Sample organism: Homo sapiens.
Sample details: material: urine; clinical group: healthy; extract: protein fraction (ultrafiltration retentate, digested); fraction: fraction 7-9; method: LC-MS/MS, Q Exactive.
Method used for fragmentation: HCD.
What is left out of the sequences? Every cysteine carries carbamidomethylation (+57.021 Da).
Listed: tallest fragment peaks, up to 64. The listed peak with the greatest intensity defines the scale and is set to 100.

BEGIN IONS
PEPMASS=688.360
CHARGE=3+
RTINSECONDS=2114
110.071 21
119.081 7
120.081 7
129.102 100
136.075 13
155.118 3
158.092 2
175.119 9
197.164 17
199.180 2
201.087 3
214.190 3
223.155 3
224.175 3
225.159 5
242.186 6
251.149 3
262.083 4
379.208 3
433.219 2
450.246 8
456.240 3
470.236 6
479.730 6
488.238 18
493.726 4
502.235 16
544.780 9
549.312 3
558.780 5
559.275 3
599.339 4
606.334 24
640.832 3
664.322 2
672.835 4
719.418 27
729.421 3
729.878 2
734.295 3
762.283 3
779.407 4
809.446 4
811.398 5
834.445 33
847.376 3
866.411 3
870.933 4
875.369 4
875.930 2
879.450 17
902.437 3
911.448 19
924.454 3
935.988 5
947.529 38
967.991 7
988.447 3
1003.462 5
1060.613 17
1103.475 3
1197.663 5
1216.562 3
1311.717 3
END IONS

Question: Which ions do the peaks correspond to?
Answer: y1 +R 175.119 | y3 +GF 379.208 | y4 +A 450.246 | y5 +V 549.312 | y6 +G 606.334 | y7 +I 719.418 | y8 +D 834.445 | y9 +I 947.529 | y10 +L 1060.613 | y11 +H 1197.663 | y11++ 599.339 | y12 +N 1311.717 | y13++ +M(ox) 729.878 | y15++ +EY 875.930 | y16++ +A 911.448 | y17++ +I 967.991 | b2 +KI 242.186 | b7 866.411 | b8 +H 1003.462 | b8++ 502.235 | b9++ +L 558.780 | b11++ +ID 672.835 | y1-NH3 158.092 | y4-NH3 433.219 | y16-CH4SO++ 879.450 | y16-H2O++ 902.437 | y17-CH4SO++ 935.988 | b2-H2O 224.175 | b2-NH3 225.159 | b8-NH3++ 493.726 | b11-NH3++ 664.322 | a2 214.190 | internal AE 201.087 | internal HL-CO 223.155 | internal HL 251.149 | internal M(ox)N 262.083 | imm. H 110.071 | imm. F 120.081 | imm. Y 136.075

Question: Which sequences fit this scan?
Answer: KIAEYM(ox)NHLIDIGVAGFR (near certain)

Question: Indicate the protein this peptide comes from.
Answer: Pancreatic alpha-amylase (AMY2A, P04746), residues 193 to 210 (other genes whose proteins hold it: 4).

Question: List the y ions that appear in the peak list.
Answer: y1, y3, y4, y5, y6, y7, y8, y9, y10, y11, y12, y13, y15, y16 and y17.

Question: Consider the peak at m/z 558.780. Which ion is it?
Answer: m/z 558.780 is labelled b9++, which refers to the first 9 residues (KIAEYMNHL), charge 2+.

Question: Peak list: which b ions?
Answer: b2, b7, b8, b9 and b11.